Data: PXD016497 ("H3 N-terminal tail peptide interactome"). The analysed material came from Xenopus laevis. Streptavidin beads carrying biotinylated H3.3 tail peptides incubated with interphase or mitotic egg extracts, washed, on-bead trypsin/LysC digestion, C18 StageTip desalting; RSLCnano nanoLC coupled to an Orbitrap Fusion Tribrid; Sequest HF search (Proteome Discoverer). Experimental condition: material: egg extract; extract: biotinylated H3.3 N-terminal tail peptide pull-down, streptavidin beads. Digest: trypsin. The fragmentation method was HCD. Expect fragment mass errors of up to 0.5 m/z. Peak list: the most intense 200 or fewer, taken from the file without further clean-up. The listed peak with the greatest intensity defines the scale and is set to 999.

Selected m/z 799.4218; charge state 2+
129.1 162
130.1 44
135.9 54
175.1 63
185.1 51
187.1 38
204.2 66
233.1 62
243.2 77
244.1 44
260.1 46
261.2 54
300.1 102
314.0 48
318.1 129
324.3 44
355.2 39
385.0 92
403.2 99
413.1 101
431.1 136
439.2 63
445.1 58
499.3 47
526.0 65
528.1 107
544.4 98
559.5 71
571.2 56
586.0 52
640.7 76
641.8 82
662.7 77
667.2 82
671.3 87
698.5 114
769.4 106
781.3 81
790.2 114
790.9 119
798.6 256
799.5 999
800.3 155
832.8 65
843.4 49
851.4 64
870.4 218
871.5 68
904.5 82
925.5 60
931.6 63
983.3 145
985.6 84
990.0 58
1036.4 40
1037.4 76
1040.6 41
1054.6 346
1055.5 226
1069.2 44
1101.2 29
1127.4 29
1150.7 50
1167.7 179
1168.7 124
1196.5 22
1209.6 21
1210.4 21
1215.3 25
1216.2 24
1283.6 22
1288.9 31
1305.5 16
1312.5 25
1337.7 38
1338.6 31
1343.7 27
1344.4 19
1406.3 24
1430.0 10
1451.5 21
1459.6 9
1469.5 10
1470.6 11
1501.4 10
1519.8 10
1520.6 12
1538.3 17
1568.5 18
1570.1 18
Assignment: EMGLIAITAHQTQGK, probability 0.99
Modified residues: none; Chemical formula: C68H116N20O22S; Backbone bonds with an ion: 9 of 14; Organism: Xenopus laevis; Observed mass: 1596.829 Da; Residues the ladder does not order: E1-M2, H10-Q13, G14-K15
Fragment ions: 129.1 y1-H2O; 187.1 y2-NH3; 204.2 y2; 233.1 a2; 243.2 b2-H2O; 261.2 b2; 300.1 b3-H2O; 314.0 y3-H2O; 318.1 b3; 403.2 a4; 413.1 b4-H2O; 431.1 b4; 528.1 y10++; 544.4 b5; 698.5 y6; 769.4 y7; 790.9 parent-H2O++; 870.4 y8; 871.5 y8 isotope; 983.3 y9; 1054.6 y10; 1055.5 y10 isotope; 1150.7 y11-NH3; 1167.7 y11; 1168.7 y11 isotope; 1337.7 y13; 1338.6 y13 isotope